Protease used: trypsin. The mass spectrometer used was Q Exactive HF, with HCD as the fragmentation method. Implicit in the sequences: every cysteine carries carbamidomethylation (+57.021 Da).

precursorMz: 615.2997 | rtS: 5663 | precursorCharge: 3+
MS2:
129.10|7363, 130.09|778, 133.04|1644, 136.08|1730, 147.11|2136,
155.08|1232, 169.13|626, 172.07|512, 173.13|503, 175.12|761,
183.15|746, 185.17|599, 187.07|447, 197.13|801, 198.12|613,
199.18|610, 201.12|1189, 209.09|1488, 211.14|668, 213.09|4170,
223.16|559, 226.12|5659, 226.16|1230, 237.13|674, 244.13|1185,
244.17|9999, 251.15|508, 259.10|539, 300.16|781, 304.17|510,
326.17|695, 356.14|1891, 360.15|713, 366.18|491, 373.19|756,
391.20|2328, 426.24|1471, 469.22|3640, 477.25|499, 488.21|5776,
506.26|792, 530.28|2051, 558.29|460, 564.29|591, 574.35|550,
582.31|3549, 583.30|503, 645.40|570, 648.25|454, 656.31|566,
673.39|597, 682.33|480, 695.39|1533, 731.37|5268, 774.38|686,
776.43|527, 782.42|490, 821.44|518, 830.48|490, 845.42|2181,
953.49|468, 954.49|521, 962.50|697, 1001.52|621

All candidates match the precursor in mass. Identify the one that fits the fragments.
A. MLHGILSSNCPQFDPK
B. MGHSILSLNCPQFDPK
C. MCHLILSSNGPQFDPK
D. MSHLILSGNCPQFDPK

D. Matching the b and y ions to the spectrum gives 6 for A, 6 for B, 4 for C and 11 for D.

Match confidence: 0.99
Peak assignments:
m/z 147.11: y1
m/z 244.17: y2
m/z 506.26: y4
m/z 731.37: y6
m/z 356.14: b3
m/z 469.22: b4
m/z 582.31: b5
m/z 695.39: b6
m/z 782.42: b7
m/z 953.49: b9
m/z 477.25: b9^2
m/z 129.10: y1-H2O
m/z 130.09: y1-NH3
m/z 226.16: y2-H2O
m/z 821.44: b8-H2O
m/z 259.10: int SGN
m/z 360.15: int FDP
m/z 373.19: int PQF
m/z 488.21: int PQFD
m/z 133.04: C(cam) immonium